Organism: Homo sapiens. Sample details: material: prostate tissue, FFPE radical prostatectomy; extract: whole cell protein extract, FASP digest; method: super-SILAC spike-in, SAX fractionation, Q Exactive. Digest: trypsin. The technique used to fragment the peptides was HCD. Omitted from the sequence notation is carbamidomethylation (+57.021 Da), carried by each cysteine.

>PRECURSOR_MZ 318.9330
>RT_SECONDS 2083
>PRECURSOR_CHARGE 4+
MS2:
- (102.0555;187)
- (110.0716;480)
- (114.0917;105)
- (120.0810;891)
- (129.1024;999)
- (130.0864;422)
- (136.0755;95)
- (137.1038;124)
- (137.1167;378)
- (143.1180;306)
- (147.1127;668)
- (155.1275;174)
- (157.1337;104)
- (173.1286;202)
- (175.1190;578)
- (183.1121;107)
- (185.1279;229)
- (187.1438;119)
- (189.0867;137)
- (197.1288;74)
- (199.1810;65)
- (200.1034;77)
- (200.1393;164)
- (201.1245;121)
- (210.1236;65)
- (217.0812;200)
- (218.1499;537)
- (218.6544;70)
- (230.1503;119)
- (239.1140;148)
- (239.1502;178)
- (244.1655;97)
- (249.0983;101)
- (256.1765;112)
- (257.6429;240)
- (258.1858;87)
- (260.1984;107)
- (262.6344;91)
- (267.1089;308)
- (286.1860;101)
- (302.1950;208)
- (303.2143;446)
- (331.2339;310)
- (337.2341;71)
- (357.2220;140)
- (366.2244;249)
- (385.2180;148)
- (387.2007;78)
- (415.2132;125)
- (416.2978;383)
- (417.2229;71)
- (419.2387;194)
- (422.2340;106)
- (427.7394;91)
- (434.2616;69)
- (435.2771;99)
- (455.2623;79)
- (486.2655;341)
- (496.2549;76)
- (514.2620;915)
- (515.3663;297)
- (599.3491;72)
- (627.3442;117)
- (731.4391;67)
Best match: HEKFSEVLKR (99%)
Mods: none | Chemical formula: C57H93N17O16 | Monoisotopic mass: 1271.6986 Da | Error: +3.4 ppm | Explained intensity: 33% | Backbone bonds with an ion: 6 of 9 | Protein: Creatine kinase B-type (CKB, P12277) | Protein positions: 305-314 | Residues the ladder does not order: H1-E2, K3-F4, S5-E6
Ion assignments:
102.0555 immonium E
110.0716 immonium H
120.0810 immonium F
175.1190 y1
200.1393 y3-NH3²⁺
239.1140 a2
249.0983 b2-H2O
258.1858 y4²⁺
262.6344 b4-H2O²⁺
267.1089 b2
286.1860 y2-NH3
303.2143 y2
357.2220 y6-H2O²⁺
366.2244 y6²⁺
416.2978 y3
515.3663 y4
731.4391 y6